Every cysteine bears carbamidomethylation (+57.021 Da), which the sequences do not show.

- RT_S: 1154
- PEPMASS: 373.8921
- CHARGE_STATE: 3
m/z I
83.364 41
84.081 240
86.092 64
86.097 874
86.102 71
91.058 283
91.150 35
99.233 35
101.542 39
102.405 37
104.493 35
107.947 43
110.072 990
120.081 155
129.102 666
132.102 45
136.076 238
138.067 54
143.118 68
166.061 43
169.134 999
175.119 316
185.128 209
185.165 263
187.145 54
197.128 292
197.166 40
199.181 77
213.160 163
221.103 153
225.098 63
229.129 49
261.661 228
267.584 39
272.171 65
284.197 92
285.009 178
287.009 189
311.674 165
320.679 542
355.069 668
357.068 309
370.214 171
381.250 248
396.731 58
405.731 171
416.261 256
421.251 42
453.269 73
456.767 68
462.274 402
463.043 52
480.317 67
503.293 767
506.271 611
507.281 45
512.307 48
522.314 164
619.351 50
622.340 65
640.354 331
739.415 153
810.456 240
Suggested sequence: PVIAVHSGIAR (99%)
PTMs: none | Calculated monoisotopic mass: 1118.6560 Da | Precursor mass error: -1.4 ppm | Bonds covered: 7 of 10 | Observed mass: 1118.654 Da | Residues whose order the peaks leave open: P1-V2, G8-A10
Assignments: 175.119 (y1), 416.261 (y4), 503.293 (y5), 640.354 (y6), 320.679 (y6²⁺), 739.415 (y7), 370.214 (y7²⁺), 810.456 (y8), 405.731 (y8²⁺), 462.274 (y9²⁺), 197.128 (b2), 381.250 (b4), 480.317 (b5), 229.129 (y2-NH3), 622.340 (y6-H2O), 311.674 (y6-H2O²⁺), 396.731 (y8-H2O²⁺), 453.269 (y9-H2O²⁺), 169.134 (a2), 185.128 (int IA), 185.165 (int VI-CO), 213.160 (int VI), 225.098 (int HS), 284.197 (int VIA), 86.097 (immonium L/I), 110.072 (immonium H)

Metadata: Sampled organism(s): Homo sapiens. Sample conditions: run type: fraction series; strain: MHCC97H; material: cells; health: hepatocellular carcinoma; method: Q Exactive, data-dependent LC-MS/MS; fraction: fraction 13. Fragmentation technique: HCD.